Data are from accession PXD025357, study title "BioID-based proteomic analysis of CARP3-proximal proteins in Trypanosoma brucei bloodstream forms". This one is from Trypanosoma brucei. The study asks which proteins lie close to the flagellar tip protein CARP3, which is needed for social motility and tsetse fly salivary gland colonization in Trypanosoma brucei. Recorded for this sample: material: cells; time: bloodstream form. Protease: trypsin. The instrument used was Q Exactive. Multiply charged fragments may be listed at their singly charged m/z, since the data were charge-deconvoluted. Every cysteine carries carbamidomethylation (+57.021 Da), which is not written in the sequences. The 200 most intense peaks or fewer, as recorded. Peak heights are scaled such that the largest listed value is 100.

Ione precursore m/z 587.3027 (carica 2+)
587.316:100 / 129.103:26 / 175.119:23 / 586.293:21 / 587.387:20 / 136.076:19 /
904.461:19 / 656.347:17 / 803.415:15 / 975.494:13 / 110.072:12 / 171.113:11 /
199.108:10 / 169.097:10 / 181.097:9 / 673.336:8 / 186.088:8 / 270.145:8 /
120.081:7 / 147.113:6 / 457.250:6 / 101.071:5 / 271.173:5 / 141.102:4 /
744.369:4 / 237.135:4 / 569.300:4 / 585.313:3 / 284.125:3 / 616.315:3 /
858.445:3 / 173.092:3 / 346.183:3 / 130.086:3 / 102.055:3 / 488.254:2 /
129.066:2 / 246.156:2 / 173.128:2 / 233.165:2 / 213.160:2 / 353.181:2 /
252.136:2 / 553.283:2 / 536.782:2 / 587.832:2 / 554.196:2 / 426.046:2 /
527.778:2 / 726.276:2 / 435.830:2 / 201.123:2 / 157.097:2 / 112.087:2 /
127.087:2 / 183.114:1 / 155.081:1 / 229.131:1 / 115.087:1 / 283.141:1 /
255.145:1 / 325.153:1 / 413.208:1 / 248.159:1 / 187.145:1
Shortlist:
1. TPATFAQGQPR (very high, 99%)
Chemical formula: C51H80N16O16; Mass error: -2.5 ppm; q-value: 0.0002; Protein: MORN repeat-containing protein 5 (Tb07.28B13.810, Q57WE6); Location: 236-246; Species: Trypanosoma brucei; Measured neutral mass: 1172.591 Da
Assignments: 175.119 (y1), 457.250 (y4), 585.313 (y5), 656.347 (y6), 803.415 (y7), 904.461 (y8), 975.494 (y9), 488.254 (y9 2+), 536.782 (y10 2+), 199.108 (b2), 270.145 (b3), 255.145 (y2-NH3), 527.778 (y10-H2O 2+), 181.097 (b2-H2O), 252.136 (b3-H2O), 353.181 (b4-H2O), 171.113 (a2), 141.102 (int PA-CO), 155.081 (int AT-H2O), 169.097 (int PA), 173.092 (int AT), 186.088 (int QG), 283.141 (int GQP), 101.071 (immonium Q), 112.087 (immonium R-NH3), 120.081 (immonium F)